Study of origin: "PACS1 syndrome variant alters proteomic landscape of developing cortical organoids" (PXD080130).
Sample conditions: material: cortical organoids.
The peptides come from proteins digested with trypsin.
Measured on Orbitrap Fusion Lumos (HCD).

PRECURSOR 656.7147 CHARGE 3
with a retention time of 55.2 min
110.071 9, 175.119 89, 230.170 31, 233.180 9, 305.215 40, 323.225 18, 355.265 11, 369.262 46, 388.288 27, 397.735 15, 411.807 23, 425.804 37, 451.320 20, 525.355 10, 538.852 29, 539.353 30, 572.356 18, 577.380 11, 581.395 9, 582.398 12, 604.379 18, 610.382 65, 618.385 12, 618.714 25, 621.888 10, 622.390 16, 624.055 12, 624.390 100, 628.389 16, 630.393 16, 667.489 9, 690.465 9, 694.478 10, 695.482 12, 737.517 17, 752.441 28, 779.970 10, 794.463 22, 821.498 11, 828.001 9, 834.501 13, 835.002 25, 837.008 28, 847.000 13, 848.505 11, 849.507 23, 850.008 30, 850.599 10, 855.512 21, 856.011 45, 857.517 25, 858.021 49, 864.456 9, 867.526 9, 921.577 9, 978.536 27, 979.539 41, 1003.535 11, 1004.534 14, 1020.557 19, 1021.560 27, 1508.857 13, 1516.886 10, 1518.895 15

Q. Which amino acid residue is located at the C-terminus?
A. Arginine, written R.

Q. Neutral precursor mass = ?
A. Mass (neutral) 1967.122 Da, computed as (m/z − 1.00728) × 3.

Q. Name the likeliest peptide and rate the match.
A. [TMTpro]-K[TMTpro]IPEPS[Phospho]PVTRR
Assignment confidence: high
Not ruled out: nothing close

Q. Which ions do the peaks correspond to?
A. 175.12 [y(1) +R] | 628.39 [y(5)] | 737.52 [b(1) +[TMTpro]-K[TMTpro]] | 369.26 [b(1)²⁺] | 850.60 [b(2) +I] | 425.80 [b(2)²⁺] | 538.85 [b(4)²⁺ +PE] | 610.38 [y(5)-H2O] | 794.46 [y(7)-H3PO4] | 397.74 [y(7)-H3PO4²⁺] | 1020.56 [y(9)-H3PO4] | 621.89 [b(6)-H3PO4²⁺] | 624.06 [parent-H3PO4³⁺] | 305.22 [whole tag] | 539.35 [b(4)²⁺ 13C]